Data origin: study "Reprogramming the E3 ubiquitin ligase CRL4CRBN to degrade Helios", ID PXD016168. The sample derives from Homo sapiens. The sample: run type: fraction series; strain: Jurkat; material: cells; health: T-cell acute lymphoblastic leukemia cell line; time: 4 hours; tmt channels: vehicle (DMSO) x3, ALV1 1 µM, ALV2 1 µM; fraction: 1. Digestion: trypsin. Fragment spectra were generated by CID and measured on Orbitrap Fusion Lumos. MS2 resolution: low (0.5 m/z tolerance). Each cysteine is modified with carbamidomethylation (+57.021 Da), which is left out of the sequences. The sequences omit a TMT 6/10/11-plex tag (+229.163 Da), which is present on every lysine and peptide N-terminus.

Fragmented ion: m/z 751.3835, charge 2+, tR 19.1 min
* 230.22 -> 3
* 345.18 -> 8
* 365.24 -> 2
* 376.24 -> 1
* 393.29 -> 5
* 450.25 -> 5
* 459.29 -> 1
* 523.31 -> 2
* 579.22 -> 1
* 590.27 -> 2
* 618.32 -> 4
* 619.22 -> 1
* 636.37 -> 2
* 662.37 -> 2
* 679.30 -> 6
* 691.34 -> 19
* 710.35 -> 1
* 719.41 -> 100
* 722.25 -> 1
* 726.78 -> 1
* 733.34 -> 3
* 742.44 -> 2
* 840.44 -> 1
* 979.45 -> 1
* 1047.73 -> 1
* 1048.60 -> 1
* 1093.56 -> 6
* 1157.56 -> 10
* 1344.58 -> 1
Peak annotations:
376.24  y1
523.31  y2
1157.56  y8
345.18  b1
662.37  b4
979.45  b7
742.44  prec-H2O(2+)
Matches:
- DPGYSTEM[Oxidation]K (90%)
Monoisotopic mass: 1500.7536 Da | Mass error: -0.8 ppm | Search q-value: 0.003 | From protein: Mitochondrial enolase superfamily member 1 (ENOSF1, Q7L5Y1) | Protein positions: 411-419 | Measured neutral mass: 1500.752 Da | Order not shown by the fragments: P2-Y4, S5-E7